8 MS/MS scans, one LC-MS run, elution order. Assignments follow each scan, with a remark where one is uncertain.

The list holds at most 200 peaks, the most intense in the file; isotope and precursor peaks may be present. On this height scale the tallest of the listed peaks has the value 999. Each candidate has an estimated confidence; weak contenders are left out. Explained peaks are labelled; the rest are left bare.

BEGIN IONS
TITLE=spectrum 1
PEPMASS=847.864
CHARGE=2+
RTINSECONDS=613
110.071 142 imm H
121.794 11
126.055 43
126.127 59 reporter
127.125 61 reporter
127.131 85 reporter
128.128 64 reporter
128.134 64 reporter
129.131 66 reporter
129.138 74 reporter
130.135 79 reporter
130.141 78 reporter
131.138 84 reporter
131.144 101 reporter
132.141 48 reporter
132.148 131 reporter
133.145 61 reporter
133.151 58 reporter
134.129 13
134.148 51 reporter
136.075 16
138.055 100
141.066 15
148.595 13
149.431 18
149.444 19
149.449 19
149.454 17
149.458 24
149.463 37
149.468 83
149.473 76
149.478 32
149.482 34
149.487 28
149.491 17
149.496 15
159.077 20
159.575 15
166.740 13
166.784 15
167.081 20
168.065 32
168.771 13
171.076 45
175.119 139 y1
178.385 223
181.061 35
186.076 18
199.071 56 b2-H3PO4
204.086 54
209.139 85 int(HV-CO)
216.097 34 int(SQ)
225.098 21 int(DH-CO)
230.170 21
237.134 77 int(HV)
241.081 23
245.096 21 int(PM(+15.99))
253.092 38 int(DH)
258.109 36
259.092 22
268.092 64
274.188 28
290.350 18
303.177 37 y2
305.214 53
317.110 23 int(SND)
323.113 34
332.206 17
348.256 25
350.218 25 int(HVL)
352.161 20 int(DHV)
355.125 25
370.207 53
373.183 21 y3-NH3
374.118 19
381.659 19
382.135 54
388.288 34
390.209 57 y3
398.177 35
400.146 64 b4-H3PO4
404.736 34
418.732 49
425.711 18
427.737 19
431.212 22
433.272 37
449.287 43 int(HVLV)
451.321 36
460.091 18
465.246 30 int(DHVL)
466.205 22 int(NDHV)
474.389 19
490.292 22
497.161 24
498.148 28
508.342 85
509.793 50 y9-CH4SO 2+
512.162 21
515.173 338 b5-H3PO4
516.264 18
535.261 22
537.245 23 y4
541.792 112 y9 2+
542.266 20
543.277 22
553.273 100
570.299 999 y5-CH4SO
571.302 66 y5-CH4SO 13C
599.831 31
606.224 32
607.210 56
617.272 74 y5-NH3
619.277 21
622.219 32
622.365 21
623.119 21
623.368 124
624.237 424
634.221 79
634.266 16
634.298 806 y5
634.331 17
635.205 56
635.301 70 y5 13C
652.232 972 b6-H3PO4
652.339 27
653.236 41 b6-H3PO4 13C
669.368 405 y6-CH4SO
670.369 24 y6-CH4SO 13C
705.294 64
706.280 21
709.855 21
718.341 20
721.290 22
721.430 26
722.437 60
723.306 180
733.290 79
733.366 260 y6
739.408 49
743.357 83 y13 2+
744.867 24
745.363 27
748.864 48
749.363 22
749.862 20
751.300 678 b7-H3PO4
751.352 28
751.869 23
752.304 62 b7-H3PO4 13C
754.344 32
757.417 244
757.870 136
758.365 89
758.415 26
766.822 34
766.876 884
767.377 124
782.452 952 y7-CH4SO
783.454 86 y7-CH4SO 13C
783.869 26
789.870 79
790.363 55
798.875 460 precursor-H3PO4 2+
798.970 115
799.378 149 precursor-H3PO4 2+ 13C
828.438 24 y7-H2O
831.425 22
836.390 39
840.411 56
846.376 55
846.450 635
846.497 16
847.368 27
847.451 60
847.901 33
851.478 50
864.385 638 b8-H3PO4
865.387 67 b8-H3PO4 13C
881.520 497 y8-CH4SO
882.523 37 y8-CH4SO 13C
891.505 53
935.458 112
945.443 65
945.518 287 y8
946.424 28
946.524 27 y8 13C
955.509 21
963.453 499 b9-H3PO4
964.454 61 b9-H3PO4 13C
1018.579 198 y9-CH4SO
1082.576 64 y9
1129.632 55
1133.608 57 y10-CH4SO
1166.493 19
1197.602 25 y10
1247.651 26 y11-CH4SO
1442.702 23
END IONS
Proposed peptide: (+42.01)-S(+79.97)SSNDHVLVPM(+15.99)SQR
Conf.: 98%
Protein match: Broad substrate specificity ATP-binding cassette transporter ABCG2 (Abcg2, Q7TMS5) | Precursor neutral mass: 1693.713 Da | Stretches of unproven order: S2-N4, V7-L8

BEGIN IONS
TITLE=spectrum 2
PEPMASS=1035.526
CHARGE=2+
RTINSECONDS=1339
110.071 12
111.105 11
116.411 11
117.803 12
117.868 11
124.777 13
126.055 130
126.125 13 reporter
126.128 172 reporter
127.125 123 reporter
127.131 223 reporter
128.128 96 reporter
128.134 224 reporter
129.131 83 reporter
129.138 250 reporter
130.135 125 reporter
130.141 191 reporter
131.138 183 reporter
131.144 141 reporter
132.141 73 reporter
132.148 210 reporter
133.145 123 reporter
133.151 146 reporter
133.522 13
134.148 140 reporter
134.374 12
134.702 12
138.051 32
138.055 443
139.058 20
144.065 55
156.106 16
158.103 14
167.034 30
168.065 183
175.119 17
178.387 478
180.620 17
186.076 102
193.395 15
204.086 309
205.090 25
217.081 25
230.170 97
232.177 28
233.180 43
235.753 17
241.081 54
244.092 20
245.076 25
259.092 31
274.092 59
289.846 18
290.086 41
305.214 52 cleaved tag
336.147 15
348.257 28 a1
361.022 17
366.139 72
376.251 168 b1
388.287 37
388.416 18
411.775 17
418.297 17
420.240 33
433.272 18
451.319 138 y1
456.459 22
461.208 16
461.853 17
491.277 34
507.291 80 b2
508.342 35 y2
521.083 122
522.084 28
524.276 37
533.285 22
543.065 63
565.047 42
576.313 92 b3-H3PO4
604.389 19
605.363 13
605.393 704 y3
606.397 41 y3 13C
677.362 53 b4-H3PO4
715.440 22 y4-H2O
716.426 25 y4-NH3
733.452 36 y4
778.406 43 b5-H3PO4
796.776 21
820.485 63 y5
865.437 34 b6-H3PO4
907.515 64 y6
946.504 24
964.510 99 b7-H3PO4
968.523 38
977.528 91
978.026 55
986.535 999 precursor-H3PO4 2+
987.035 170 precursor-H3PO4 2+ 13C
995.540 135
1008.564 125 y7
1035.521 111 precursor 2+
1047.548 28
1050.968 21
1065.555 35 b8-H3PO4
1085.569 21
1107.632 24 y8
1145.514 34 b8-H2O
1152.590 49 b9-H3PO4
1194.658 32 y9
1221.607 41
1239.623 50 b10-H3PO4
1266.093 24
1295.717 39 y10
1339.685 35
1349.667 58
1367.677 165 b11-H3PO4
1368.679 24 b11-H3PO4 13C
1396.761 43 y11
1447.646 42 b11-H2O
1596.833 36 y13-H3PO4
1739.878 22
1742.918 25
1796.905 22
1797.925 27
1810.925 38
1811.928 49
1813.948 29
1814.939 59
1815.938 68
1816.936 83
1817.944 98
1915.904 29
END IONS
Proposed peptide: (+304.21)-AMS(+79.97)TTSVTSSQPGK(+304.21)
Conf.: 98%
Protein match: Drebrin-like protein (Dbnl, Q62418) | Precursor neutral mass: 2069.037 Da | Stretches of unproven order: none

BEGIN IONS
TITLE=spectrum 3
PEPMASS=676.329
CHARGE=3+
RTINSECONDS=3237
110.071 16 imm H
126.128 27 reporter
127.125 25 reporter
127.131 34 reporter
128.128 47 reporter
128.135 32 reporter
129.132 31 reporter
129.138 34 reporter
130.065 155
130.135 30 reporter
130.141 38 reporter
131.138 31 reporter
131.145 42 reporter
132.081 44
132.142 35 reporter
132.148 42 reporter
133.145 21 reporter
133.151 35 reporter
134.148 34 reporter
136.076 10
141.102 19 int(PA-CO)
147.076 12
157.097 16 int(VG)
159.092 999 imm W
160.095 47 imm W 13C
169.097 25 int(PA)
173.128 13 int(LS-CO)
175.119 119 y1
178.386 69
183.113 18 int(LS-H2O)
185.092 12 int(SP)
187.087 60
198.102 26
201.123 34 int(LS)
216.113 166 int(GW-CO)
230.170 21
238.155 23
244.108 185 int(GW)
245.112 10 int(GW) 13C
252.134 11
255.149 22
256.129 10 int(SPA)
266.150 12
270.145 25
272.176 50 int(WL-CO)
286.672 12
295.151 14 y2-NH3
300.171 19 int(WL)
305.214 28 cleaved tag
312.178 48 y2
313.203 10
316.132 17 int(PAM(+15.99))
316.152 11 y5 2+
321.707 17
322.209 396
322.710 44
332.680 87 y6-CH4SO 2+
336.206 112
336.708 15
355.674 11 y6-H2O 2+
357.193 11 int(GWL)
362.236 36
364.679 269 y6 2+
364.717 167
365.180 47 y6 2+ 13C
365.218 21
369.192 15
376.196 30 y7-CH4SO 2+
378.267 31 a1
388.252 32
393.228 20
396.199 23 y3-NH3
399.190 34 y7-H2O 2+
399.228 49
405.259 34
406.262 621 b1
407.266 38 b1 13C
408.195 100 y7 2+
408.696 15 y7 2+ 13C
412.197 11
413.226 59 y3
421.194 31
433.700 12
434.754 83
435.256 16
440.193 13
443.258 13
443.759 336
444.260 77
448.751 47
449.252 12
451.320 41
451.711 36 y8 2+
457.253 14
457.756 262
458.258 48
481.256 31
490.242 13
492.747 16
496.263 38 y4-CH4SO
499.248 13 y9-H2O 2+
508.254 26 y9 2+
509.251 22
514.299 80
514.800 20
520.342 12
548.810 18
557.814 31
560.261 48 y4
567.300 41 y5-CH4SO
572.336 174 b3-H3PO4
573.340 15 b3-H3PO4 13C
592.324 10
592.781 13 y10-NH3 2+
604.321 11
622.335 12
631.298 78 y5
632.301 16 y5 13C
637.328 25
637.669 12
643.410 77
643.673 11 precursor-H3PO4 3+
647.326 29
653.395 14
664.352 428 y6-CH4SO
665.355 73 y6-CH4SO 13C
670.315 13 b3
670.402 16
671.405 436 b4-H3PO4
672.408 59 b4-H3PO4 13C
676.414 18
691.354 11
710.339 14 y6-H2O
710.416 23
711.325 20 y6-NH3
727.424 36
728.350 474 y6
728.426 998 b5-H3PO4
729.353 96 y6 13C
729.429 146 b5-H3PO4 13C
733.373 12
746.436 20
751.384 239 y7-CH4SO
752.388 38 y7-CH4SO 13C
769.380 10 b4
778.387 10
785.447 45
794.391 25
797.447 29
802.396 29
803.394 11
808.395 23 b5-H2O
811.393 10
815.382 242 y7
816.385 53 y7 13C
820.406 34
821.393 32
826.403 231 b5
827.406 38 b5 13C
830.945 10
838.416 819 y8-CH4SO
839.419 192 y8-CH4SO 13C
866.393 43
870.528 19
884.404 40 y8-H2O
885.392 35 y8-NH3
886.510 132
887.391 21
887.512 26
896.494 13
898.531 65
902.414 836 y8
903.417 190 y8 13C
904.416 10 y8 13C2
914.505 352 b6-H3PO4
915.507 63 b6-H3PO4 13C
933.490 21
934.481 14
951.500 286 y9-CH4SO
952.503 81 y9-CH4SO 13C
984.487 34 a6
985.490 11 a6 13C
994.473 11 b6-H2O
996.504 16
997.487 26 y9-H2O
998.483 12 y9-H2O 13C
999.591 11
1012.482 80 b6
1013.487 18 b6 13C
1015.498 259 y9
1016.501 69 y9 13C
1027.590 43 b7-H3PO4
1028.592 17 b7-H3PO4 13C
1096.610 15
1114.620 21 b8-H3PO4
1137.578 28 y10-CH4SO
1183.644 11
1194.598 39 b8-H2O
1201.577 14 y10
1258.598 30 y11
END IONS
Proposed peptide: (+304.21)-TPS(+79.97)VGWLSSPAM(+15.99)THR
Conf.: 85%
Other candidates: (+304.21)-T(+79.97)PSVGWLSSPAM(+15.99)THR (10%)
The fragments leave the site open.
Protein match: Anion exchange protein (Slc4a4, A0A668KM61) | Precursor neutral mass: 2025.965 Da | Stretches of unproven order: P2-S3

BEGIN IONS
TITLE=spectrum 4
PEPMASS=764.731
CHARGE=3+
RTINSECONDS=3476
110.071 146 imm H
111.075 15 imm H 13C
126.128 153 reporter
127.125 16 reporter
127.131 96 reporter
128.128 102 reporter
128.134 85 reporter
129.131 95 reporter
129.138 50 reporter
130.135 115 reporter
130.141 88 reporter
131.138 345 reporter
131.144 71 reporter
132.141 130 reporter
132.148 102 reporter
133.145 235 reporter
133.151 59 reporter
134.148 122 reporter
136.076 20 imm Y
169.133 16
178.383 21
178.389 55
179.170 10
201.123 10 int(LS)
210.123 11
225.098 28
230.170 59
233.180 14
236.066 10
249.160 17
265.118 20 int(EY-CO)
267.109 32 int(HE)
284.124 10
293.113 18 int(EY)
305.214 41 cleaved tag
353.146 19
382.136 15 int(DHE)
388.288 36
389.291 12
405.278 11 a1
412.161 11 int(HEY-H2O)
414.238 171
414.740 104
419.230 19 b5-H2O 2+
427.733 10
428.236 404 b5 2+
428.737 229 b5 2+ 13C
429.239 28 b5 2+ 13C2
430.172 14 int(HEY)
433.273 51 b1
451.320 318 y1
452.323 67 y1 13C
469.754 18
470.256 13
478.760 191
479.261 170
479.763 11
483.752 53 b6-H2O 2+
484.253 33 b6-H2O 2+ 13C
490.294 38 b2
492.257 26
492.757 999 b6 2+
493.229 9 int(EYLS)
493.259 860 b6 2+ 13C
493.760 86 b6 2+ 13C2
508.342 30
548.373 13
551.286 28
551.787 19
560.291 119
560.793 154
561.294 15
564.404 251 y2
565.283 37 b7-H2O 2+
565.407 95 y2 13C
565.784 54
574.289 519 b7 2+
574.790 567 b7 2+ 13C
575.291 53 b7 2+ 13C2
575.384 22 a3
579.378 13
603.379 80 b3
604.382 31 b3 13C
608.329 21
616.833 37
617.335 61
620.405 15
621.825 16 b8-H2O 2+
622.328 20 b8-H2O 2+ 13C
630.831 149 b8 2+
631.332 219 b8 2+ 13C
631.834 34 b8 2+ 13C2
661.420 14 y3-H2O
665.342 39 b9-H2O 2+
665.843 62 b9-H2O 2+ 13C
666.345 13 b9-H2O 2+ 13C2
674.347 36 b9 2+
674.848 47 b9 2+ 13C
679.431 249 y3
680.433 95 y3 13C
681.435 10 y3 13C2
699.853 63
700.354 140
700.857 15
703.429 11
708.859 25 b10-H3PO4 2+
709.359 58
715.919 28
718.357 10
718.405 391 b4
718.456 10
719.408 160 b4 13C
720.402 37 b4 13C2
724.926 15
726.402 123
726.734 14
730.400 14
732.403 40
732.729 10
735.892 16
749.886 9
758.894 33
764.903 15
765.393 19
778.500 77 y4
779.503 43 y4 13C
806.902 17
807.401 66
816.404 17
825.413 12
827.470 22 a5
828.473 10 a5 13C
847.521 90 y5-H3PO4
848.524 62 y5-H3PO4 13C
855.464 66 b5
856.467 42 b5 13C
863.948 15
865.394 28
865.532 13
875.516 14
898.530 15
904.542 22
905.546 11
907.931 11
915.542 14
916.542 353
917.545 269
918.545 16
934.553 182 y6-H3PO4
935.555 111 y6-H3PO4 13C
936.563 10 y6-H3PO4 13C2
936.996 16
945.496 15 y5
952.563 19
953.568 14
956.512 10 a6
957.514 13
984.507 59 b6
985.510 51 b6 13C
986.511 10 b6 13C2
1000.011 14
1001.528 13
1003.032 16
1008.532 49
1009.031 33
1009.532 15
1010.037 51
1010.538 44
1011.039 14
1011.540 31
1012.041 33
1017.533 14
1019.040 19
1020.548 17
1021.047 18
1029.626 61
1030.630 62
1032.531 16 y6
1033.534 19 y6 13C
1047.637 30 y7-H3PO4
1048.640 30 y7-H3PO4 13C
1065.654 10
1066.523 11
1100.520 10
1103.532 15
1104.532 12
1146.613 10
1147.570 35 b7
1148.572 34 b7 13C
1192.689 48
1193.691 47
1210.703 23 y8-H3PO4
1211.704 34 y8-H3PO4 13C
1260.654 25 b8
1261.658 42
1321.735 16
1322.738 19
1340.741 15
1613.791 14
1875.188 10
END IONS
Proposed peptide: (+304.21)-QGIDHEYLSS(+79.97)VDLK(+304.21)
Conf.: 90%
Other candidates: (+304.21)-QGIDHEYLS(+79.97)SVDLK(+304.21) (5%)
The fragments leave the site open.
Protein match: Peroxisomal sarcosine oxidase (Pipox, Q9D826) | Precursor neutral mass: 2291.171 Da | Stretches of unproven order: none

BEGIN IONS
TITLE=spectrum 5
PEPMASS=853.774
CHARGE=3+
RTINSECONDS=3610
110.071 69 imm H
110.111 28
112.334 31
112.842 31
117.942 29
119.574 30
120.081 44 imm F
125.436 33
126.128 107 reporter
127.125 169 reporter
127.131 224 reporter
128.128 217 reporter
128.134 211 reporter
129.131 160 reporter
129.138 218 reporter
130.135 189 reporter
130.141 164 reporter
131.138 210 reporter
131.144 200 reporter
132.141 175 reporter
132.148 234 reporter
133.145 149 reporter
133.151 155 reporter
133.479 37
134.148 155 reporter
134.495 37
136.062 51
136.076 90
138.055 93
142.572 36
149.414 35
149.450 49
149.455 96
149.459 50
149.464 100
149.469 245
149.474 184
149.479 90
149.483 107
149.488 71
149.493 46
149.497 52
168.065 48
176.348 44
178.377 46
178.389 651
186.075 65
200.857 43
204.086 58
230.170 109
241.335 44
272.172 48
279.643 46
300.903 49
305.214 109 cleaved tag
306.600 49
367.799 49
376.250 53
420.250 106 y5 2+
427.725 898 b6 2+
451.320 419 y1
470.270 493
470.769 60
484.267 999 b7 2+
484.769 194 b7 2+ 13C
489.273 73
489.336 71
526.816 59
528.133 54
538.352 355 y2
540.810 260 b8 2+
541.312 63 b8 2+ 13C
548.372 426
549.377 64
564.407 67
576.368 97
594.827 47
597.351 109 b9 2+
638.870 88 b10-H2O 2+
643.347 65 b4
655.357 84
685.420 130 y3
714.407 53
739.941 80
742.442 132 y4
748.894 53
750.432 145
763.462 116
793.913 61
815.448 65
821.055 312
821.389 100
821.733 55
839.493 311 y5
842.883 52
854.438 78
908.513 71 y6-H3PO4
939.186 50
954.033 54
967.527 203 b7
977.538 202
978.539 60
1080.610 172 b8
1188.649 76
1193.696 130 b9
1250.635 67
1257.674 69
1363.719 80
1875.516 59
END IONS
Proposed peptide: (+304.21)-HGSGPNIILTGDSS(+79.97)PGFSK(+304.21)
Conf.: 65%
Other candidates: (+304.21)-HGSGPNIILT(+79.97)GDSSPGFSK(+304.21) (25%); (+304.21)-HGSGPNIILTGDS(+79.97)SPGFSK(+304.21) (5%)
The fragments leave the site open.
Protein match: CREB-regulated transcription coactivator 2 (Crtc2, Q3U182) | Precursor neutral mass: 2558.300 Da

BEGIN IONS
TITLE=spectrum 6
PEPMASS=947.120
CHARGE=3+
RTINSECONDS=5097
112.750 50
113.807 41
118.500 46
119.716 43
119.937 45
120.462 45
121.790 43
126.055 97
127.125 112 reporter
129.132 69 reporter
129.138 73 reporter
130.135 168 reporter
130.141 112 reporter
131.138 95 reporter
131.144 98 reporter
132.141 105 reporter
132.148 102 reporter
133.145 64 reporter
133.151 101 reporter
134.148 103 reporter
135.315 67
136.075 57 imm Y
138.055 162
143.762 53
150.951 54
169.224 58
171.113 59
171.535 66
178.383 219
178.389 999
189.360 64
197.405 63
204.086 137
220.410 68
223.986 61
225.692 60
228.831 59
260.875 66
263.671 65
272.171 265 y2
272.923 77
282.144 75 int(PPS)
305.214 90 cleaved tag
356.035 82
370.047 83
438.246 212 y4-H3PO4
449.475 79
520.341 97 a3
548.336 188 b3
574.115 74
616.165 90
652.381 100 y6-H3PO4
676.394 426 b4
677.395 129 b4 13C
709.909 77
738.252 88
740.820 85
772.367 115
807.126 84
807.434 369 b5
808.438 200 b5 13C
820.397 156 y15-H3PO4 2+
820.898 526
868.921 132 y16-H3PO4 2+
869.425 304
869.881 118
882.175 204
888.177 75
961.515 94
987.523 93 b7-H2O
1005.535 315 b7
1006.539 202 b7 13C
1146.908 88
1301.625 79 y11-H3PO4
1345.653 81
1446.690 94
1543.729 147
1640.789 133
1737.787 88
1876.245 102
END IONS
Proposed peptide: (+304.21)-SGVQMPTPPPSGYNAWDTLPS(+79.97)PR
Conf.: 85%
Protein match: Ankyrin repeat and IBR domain-containing protein 1 (Ankib1, Q6ZPS6) | Precursor neutral mass: 2838.338 Da | Stretches of unproven order: S1-V3, P6-T7, P8-S21, P22-R23

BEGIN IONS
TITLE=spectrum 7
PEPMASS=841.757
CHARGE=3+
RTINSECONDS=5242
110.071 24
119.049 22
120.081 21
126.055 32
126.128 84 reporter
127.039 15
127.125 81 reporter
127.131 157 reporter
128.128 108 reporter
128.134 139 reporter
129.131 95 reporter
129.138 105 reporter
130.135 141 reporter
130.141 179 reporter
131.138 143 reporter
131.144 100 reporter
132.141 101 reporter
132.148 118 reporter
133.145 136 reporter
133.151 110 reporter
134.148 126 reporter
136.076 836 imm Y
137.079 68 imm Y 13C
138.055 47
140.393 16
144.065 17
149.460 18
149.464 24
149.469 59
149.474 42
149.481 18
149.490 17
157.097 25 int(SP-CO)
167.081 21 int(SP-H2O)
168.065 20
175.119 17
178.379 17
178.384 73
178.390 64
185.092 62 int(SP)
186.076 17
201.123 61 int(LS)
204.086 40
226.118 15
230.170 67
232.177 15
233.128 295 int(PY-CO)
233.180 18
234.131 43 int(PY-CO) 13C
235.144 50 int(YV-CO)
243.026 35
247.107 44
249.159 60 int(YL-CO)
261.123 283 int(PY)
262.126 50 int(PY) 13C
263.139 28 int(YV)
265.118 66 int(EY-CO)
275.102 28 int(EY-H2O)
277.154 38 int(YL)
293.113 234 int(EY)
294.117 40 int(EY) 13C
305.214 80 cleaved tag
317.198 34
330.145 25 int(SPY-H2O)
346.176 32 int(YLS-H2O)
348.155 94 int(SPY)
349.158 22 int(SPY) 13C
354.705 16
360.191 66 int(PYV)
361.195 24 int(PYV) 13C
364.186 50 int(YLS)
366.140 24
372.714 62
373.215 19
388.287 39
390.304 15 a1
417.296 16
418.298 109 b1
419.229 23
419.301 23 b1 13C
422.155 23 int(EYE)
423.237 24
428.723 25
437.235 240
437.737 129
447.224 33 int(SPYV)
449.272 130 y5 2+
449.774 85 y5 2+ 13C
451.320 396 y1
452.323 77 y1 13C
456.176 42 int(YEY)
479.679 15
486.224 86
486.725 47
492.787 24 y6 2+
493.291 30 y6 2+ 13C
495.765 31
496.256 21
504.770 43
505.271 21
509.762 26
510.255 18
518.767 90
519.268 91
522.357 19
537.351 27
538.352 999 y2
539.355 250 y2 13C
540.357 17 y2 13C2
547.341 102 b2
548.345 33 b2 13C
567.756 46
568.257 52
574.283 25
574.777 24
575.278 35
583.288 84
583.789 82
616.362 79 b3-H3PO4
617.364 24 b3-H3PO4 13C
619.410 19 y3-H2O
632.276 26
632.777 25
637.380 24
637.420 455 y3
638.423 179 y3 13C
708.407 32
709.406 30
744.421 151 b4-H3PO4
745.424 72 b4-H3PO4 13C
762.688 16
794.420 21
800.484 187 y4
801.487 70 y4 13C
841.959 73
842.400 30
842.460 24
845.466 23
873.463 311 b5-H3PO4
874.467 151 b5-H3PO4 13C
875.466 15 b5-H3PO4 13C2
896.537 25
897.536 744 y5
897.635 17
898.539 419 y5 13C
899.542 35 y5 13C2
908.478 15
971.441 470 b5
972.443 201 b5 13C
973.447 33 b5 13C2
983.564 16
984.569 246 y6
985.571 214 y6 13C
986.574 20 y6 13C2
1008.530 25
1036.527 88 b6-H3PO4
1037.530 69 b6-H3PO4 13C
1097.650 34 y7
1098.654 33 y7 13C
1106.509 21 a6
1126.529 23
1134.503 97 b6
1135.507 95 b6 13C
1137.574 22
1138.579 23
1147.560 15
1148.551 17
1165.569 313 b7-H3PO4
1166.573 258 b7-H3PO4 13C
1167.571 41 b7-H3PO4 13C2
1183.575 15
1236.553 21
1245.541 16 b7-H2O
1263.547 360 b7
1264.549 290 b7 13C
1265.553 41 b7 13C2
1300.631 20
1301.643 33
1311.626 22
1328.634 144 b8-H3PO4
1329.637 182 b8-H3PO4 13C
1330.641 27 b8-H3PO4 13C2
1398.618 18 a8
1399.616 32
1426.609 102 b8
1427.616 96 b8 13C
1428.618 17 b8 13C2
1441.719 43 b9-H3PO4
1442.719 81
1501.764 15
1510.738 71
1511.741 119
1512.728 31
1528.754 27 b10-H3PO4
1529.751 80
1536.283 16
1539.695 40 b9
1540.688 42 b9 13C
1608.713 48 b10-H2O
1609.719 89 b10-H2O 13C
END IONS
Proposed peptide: (+304.21)-LES(+79.97)QEYEYLSPYVSK(+304.21)
Conf.: 99%
Protein match: Chloride intracellular channel protein (Clic5, A0A668KLB7) | Precursor neutral mass: 2522.249 Da | Stretches of unproven order: S3-E5

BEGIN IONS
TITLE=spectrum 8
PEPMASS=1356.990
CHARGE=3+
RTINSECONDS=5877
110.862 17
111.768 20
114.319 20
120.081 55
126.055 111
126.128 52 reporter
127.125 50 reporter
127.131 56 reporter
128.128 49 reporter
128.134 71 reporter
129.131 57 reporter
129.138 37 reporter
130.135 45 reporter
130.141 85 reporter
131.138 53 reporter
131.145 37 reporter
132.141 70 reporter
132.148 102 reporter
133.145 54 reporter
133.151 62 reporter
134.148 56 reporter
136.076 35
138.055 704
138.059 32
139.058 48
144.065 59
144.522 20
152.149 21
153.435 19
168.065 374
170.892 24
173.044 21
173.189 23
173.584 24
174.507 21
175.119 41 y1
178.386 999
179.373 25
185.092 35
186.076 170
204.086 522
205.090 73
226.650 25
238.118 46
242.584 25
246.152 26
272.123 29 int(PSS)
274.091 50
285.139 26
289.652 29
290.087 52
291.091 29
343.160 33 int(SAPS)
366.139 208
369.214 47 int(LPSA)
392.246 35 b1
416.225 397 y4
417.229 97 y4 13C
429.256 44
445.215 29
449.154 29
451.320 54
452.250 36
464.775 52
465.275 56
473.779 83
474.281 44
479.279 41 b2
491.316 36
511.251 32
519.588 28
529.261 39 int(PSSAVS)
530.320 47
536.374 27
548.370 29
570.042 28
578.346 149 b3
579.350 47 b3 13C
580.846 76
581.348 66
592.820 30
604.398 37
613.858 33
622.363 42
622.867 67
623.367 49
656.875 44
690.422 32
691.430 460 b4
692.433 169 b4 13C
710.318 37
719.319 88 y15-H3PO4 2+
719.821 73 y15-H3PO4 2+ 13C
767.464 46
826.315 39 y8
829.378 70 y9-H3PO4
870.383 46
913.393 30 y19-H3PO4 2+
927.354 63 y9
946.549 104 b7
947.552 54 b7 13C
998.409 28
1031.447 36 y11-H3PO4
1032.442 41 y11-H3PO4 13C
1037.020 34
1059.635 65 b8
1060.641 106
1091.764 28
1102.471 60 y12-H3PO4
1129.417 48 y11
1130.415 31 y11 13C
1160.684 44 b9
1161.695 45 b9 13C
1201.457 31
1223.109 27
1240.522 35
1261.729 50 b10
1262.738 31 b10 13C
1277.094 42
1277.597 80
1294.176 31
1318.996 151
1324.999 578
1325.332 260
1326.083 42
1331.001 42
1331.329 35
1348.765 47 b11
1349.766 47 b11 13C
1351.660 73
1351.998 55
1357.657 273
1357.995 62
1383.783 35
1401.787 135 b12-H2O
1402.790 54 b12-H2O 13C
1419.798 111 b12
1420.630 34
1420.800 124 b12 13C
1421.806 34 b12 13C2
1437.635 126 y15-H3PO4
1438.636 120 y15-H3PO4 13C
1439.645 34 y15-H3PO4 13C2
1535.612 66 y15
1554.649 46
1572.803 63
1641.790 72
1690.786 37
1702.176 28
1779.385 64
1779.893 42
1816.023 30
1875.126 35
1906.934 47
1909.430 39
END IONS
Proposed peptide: (+304.21)-SSVLPSALTTSAPSSAVSVVSSVDPTHASDTGGES(+79.97)PGSR
Conf.: 98%
Protein match: Lipopolysaccharide-responsive and beige-like anchor protein (Lrba, Q9ESE1) | Precursor neutral mass: 4067.948 Da | Stretches of unproven order: P5-A7, P13-D24, P25-A28, S29-D30, G32-S35, P36-S38

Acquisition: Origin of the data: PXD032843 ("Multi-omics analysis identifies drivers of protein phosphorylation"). Sample: Mus musculus. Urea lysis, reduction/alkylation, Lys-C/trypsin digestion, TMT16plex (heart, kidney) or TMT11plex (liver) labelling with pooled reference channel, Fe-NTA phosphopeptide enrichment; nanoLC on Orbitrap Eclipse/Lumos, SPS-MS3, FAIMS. The enzyme used for digestion was trypsin. Fragmentation: HCD.